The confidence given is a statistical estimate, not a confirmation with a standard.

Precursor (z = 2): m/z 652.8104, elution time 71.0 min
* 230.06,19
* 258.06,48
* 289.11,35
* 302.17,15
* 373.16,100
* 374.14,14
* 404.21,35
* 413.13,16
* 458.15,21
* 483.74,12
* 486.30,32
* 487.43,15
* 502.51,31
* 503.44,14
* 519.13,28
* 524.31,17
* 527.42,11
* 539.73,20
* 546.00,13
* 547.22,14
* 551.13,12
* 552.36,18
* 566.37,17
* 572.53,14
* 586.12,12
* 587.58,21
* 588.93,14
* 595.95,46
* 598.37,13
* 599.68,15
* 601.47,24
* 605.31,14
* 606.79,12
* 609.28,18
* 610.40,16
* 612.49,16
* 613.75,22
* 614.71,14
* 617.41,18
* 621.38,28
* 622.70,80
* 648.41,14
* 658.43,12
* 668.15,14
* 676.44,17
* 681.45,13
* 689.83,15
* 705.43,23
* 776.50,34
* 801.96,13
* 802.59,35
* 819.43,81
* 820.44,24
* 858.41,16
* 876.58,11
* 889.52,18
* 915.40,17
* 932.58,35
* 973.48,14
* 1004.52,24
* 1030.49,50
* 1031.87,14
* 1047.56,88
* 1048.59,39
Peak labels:
a2: 230.06
b2: 258.06
y3: 289.11
b3: 373.16
b3 M+1: 374.14
y4: 404.21
b4: 486.30
y5: 519.13
y9++: 524.31
y10++: 617.41
y6: 648.41
y7: 819.43
y7 M+1: 820.44
y8: 932.58
y9: 1047.56
y9 M+1: 1048.59
Proposed sequence: AWDLK[Carbamyl]EDDAAK
Assignment confidence: likely, 80%
Competing matches: other - long shot, 20%

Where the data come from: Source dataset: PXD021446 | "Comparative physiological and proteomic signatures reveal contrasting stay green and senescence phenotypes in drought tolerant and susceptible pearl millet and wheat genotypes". Organisms in this study: Triticum aestivum and [Pennisetum] glaucum subsp. monodii. Experimental condition: extract: total protein, SDS-PAGE pre-fractionated, in-gel tryptic digest. The protease used was trypsin. Instrument = LTQ Orbitrap Elite; fragmentation = CID. MS2 resolution: low (0.5 m/z tolerance).